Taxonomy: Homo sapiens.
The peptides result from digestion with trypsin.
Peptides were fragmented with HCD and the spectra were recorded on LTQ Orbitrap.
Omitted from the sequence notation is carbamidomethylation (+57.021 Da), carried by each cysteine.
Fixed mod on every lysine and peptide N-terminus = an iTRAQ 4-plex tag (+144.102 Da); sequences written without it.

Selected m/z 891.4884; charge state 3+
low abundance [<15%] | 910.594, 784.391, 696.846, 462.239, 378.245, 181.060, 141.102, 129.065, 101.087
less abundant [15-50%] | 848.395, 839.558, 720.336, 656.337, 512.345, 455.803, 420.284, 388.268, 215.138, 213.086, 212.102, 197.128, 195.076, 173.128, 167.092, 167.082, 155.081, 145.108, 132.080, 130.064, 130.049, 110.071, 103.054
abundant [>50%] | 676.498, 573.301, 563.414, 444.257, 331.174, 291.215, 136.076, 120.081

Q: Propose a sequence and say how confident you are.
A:
1. ADLEM[Oxidation]QIESLTEELAYLKK (99%)

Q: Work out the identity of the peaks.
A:
| m/z | ion |
|---|---|
| 291.215 | y1 +K |
| 563.414 | y2 +K |
| 676.498 | y3 +L |
| 839.558 | y4 +Y |
| 420.284 | y4++ |
| 910.594 | y5 +A |
| 455.803 | y5++ |
| 512.345 | y6++ +L |
| 331.174 | b2 +AD |
| 444.257 | b3 +L |
| 573.301 | b4 +E |
| 720.336 | b5 +M[Oxidation] |
| 848.395 | b6 +Q |
| 656.337 | b5-CH4SO |
| 197.128 | LT-H2O internal |
| 215.138 | LT internal |
| 136.076 | imm Y |
| 145.108 | whole tag |

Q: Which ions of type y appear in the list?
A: y1, y2, y3, y4, y5 and y6.

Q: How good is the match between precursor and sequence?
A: A theoretical m/z of 891.4858 puts the error at +2.9 ppm.

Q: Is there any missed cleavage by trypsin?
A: 1 in total, after K18.

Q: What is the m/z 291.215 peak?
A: The m/z 291.215 peak is y1, meaning the last residue (K), charge 1+.